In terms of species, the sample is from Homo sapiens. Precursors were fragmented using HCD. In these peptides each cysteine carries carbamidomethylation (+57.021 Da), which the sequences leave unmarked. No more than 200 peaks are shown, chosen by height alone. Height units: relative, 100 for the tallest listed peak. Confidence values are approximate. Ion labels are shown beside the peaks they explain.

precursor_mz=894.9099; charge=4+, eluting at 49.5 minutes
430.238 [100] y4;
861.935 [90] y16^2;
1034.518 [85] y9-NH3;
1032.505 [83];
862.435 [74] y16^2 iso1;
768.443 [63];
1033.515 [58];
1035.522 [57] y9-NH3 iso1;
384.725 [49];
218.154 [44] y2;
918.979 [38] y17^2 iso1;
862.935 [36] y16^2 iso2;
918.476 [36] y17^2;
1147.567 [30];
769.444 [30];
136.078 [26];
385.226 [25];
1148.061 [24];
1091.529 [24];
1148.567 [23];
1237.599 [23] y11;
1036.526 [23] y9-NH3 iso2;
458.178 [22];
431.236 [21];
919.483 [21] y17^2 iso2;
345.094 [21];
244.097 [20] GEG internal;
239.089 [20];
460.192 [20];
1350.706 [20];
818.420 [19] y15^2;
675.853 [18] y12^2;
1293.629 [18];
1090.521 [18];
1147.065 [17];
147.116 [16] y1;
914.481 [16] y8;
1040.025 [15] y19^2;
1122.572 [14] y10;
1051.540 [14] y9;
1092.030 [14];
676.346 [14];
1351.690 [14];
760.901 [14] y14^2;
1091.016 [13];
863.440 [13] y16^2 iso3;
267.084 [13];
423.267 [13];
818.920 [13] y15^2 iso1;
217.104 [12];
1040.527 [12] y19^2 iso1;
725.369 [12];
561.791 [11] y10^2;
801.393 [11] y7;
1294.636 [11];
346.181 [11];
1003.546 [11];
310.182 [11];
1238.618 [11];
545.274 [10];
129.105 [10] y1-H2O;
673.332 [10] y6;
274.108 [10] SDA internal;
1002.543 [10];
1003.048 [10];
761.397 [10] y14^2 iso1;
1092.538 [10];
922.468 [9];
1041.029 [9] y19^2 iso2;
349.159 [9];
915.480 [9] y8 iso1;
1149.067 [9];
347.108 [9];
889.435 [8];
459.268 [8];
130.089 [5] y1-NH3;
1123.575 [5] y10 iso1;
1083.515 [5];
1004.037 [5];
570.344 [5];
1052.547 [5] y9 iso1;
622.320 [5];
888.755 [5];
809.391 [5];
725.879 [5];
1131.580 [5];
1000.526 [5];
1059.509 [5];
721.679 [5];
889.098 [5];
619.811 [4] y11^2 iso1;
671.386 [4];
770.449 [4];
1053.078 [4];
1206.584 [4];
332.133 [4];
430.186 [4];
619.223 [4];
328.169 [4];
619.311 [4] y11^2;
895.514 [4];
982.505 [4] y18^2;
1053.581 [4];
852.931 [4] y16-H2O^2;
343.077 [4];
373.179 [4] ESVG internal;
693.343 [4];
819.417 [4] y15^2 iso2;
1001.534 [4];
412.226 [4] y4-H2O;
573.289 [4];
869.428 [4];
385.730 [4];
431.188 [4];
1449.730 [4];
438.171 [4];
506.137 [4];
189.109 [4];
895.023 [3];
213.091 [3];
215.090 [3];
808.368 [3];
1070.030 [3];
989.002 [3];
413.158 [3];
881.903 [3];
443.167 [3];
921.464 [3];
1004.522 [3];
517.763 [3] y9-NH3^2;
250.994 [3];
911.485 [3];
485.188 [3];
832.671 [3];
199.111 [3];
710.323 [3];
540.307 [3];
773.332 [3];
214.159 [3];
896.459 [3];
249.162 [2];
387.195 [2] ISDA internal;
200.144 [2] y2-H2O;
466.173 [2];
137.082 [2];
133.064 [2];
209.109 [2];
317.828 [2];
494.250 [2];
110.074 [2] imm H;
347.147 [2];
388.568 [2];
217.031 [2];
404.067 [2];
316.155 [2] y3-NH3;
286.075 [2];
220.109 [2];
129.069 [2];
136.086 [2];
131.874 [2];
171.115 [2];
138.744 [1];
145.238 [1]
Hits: {"TSESVGEGHPDKICDQISDAVLDAHLQQDPDAK picked at isotope +1": "fairly high"}
Chemical formula: C148H235N43O58S
Matched intensity: 46%
Backbone bonds with an ion: 16 of 32
Taxon: Homo sapiens
Measured neutral mass: 3575.610 Da (M+1 peak)